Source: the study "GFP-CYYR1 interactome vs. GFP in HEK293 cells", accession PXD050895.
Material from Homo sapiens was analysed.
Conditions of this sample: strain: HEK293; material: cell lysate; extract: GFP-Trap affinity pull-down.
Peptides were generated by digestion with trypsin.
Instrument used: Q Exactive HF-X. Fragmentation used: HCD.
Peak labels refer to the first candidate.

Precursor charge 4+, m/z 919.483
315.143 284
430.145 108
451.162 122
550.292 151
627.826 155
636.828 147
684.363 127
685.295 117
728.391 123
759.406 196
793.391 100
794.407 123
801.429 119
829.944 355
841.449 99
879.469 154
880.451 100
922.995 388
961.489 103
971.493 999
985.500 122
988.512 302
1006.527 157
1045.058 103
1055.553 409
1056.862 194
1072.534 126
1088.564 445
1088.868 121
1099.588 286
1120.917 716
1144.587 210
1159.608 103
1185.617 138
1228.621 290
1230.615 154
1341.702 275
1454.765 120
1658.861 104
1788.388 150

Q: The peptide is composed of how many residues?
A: 32 residues in total.

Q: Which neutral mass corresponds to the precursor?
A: Result 3673.903 Da; calc: (m/z − 1.00728) × 4.

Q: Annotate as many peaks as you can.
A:
315.14 → b3
550.29 → y9++
759.41 → y6
801.43 → y13++
829.94 → y14++
841.45 → b15-H2O++
879.47 → y15++
923.00 → y16++
971.49 → y8
988.51 → y17++
1006.53 → y26+++
1045.06 → y18++
1055.55 → y27+++
1072.53 → b29+++
1088.56 → y19++
1099.59 → y9
1120.92 → y29+++
1144.59 → y30+++
1228.62 → y10
1341.70 → y11
1454.77 → y12
1658.86 → y14

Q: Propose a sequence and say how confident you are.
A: GWAPVFLDREQSISLMSVGFLLEKPDEAVVWR, 99%

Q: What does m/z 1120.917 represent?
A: The signal at m/z 1120.917 is annotated y29+++: the last 29 residues (PVFLDREQSISLMSVGFLLEKPDEAVVWR), charge 3+.